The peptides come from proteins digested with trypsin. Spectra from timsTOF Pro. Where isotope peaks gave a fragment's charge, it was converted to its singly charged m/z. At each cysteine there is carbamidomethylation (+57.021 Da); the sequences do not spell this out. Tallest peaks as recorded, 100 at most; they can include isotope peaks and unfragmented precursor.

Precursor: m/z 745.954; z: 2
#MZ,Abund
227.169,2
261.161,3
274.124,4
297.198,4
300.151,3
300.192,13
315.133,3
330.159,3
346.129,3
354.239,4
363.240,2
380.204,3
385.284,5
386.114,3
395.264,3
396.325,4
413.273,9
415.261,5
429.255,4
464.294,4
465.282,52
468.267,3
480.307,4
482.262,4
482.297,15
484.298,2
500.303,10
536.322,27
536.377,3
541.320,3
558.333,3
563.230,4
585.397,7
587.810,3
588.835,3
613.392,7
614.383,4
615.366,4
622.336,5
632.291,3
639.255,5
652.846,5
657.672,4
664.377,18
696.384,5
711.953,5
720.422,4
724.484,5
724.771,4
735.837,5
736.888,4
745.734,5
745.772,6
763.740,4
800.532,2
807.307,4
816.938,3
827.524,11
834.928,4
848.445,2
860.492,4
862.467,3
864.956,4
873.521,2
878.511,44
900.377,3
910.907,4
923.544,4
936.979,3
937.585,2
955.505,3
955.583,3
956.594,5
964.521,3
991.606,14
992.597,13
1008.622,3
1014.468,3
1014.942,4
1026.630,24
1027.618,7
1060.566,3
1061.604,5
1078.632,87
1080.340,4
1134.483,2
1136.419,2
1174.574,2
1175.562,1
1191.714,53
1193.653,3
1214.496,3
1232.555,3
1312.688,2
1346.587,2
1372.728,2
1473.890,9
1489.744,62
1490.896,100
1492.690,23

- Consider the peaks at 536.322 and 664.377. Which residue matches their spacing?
  Here the gap is 128.055, a match for glutamine (Q) with its residue mass of 128.059.

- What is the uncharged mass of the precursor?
  Applying (m/z − 1.00728) × 2 yields 1489.893 Da.

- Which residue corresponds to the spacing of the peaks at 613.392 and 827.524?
  The residue matching the gap of 214.132 is lysine (K) with hydroxyisobutyrylation, residue mass 214.132.

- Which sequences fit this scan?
  1) SVLISLK(hib)QAPLVH (confidence 0.90)

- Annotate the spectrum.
  1490.896 p, 1078.632 y9, 1191.714 y10, 465.282 y4, 878.511 y7, 536.322 y5, 1026.630 b9, 664.377 y6, 482.297 b5-H2O, 991.606 y8, 300.192 b3, 827.524 b7, 500.303 b5, 413.273 b4, 613.392 b6, 585.397 a6, 1061.604 y9-NH3, 385.284 a4, 955.583 b8, 395.264 b4-H2O, 1008.622 b9-H2O, 937.585 b8-H2O

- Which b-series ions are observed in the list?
  b3, b4, b5, b6, b7, b8 and b9.